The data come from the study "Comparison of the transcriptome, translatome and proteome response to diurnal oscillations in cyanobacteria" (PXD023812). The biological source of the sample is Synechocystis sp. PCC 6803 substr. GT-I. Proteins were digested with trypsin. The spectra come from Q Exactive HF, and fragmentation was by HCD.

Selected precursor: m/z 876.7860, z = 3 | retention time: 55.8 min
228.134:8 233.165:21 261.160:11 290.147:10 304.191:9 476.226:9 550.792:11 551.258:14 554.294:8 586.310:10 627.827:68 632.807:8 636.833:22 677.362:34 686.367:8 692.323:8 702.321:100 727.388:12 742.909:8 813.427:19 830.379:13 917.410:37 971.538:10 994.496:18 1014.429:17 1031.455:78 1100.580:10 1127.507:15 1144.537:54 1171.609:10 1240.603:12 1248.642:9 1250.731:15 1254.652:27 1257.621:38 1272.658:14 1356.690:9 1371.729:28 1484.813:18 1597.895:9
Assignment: FIN[Deamidated]GRPTAIEATVILNSQPEWDR
How sure: more likely than not, 65%
Close rivals: something else, less likely, 35%
Observed mass: 2627.336 Da
Identified fragments: 228.134 -> internal LN, 233.165 -> a2, 261.160 -> b2, 290.147 -> y2, 476.226 -> y3, 550.792 -> b10²⁺, 586.310 -> b11²⁺, 627.827 -> b12-H2O²⁺, 636.833 -> b12²⁺, 677.362 -> b13-H2O²⁺, 686.367 -> b6, 702.321 -> y5, 742.909 -> b14²⁺, 830.379 -> y6, 917.410 -> y7, 971.538 -> b9, 1014.429 -> y8-NH3, 1031.455 -> y8, 1100.580 -> b10, 1127.507 -> y9-NH3, 1144.537 -> y9, 1171.609 -> b11, 1240.603 -> y10-NH3, 1254.652 -> b12-H2O, 1257.621 -> y10, 1272.658 -> b12, 1356.690 -> y11, 1371.729 -> b13, 1484.813 -> b14, 1597.895 -> b15